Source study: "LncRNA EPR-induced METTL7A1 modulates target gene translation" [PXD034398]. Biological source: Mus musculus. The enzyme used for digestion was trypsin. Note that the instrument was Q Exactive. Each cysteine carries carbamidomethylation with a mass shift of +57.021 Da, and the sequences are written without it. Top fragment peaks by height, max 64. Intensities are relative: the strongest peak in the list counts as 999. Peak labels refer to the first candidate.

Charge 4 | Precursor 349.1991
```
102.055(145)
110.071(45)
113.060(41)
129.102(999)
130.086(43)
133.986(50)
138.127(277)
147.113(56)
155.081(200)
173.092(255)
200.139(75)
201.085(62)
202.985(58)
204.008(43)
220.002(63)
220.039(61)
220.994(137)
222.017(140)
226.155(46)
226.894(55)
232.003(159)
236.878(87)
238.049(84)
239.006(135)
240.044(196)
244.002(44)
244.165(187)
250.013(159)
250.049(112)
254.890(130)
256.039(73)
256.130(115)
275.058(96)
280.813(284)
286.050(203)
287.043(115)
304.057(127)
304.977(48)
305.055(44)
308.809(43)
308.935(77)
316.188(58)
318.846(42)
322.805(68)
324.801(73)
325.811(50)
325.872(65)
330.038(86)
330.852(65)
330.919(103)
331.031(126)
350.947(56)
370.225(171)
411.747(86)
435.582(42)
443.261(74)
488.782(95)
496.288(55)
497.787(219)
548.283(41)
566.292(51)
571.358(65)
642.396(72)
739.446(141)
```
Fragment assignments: 147.113 = y1 +K, 244.165 = y2 +P, 443.261 = y4 +AQ, 571.358 = y5 +K, 642.396 = y6 +A, 739.446 = y7 +P, 370.225 = y7^2, 497.787 = y10^2 +PGT, 201.085 = b2 +AE, 129.102 = y1-18, 130.086 = y1-17, 226.155 = y2-18, 411.747 = y8-18^2, 488.782 = y10-18^2, 173.092 = a2, 256.130 = int. PGT, 496.288 = int. PAKAQ, 102.055 = immonium E
First choice: AEAKPGTPAKAQPK
Match confidence: very strong, 99%
PTMs: none
Elemental formula: C61H104N18O19
Calculated mass: 1392.7725 Da
Mass error: -3.7 ppm
Intensity explained: 40%
Bonds covered: 8 of 13
Protein match: Nucleolar and coiled-body phosphoprotein 1 (Nolc1, E9Q5C9)
Protein positions: 206-219
Neutral mass: 1392.767 Da
Residues whose order the peaks leave open: A1-E2, A3-K4, P5-T7, A11-Q12